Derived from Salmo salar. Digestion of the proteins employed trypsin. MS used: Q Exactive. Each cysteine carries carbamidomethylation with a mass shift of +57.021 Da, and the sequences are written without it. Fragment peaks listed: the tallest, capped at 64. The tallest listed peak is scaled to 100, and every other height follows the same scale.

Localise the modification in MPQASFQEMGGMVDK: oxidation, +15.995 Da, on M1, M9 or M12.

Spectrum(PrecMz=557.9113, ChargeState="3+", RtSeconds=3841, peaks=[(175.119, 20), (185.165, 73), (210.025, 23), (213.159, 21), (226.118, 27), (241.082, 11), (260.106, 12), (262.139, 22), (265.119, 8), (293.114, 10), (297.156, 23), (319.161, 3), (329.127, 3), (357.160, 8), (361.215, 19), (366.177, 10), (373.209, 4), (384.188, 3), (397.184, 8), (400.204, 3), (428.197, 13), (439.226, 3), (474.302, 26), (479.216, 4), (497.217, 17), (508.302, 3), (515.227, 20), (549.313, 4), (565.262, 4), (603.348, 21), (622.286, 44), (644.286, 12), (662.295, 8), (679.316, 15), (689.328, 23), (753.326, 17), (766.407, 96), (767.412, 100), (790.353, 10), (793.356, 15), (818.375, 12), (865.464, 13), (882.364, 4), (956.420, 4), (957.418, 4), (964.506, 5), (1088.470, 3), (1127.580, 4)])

The peptide is MPQASFQEMGGM[Oxidation]VDK; the site is M12. The ions y5 at 565.262 and y6 at 622.286 fit M12 and not M9. Compatible with b5 at 515.227, y6 at 622.286 and y7 at 753.326: M12. Not compatible: M1.

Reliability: secure, 99%
Marked peaks:
622.286: y6
297.156: int(PQA)
689.328: y7-CH4SO
262.139: y2
515.227: b5
497.217: b5-H2O
753.326: y7
428.197: b4
818.375: y8-CH4SO
644.286: b6-H2O
790.353: b7
357.160: b3
662.295: b6
565.262: y5
882.364: y8
384.188: int(PQAS)